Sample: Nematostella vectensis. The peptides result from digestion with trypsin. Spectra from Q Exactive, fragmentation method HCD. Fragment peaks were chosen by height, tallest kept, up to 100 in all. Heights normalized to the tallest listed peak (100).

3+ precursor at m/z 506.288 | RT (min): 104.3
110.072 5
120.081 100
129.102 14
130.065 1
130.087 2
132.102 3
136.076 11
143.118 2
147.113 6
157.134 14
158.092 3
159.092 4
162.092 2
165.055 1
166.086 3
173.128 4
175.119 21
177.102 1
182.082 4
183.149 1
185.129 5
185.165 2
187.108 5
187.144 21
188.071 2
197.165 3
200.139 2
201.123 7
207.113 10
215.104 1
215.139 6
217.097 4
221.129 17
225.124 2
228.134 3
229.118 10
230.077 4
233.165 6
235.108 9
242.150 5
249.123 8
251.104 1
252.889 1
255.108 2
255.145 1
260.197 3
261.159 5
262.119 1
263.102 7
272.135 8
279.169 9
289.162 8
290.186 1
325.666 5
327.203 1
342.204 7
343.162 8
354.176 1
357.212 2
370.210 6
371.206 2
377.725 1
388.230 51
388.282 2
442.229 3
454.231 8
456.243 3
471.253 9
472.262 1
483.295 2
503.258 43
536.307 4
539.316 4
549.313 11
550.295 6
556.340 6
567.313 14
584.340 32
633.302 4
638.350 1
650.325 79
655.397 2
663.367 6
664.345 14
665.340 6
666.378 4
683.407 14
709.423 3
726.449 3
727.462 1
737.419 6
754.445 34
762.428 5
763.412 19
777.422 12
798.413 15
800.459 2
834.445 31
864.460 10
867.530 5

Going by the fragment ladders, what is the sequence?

The neutral mass calculated from the precursor m/z 506.288 and charge 3+ is 1515.842 Da.

Take water plus a proton (19.018) as the start and read the y series from the C-terminus:
y1 175.119: +156.101 = R
y2 289.162: +114.043 = N
y3 388.230: +99.068 = V
y4 503.258: +115.028 = D
y5 650.325: +147.067 = F
y6 763.412: +113.087 = L/I
y7 834.445: +71.033 = A
Subtracting the last y ion from MH+: 682.40 = unidentified residues

b series, N-terminal residue first, counted from a proton (1.007):
b? 357.212: +356.205 = unidentified residues
b? 471.253: +114.041 = N
b? 584.340: +113.087 = L/I
b? 683.407: +99.067 = V
b? 754.445: +71.038 = A
b? 867.530: +113.085 = L/I

Putting the steps together: <356.205>NLVALFDVNR. This is not a full sequence. L = Leu or Ile.

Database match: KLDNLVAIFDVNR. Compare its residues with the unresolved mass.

356.205 Da is KLD, whose residues add up to 356.206.
Its calculated mass is 1515.841 Da, and the precursor gives 1515.842.

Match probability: 0.99
Labelled peaks: [(120.081, "imm. F"), (157.134, "internal-AI-CO"), (158.092, "y1-NH3"), (175.119, "y1"), (185.129, "internal-AI"), (187.108, "internal-DV-CO"), (200.139, "internal-NL-CO"), (201.123, "internal-LD-CO"), (215.104, "internal-DV"), (228.134, "internal-NL"), (229.118, "internal-LD"), (230.077, "internal-DN"), (233.165, "internal-IF-CO"), (235.108, "internal-FD-CO"), (261.159, "internal-IF"), (263.102, "internal-FD"), (272.135, "y2-NH3"), (289.162, "y2"), (325.666, "y5^2"), (327.203, "internal-NLV"), (342.204, "b6^2"), (343.162, "internal-LDN"), (357.212, "b3"), (371.206, "y3-NH3"), (377.725, "b7^2"), (388.230, "y3"), (442.229, "internal-DNLV"), (454.231, "b4-NH3"), (456.243, "internal-LDNL"), (471.253, "b4"), (503.258, "y4"), (556.340, "a5"), (567.313, "b5-NH3"), (584.340, "b5"), (633.302, "y5-NH3"), (650.325, "y5"), (666.378, "b6-NH3"), (683.407, "b6"), (726.449, "a7"), (737.419, "b7-NH3"), (754.445, "b7"), (763.412, "y6"), (834.445, "y7"), (867.530, "b8")]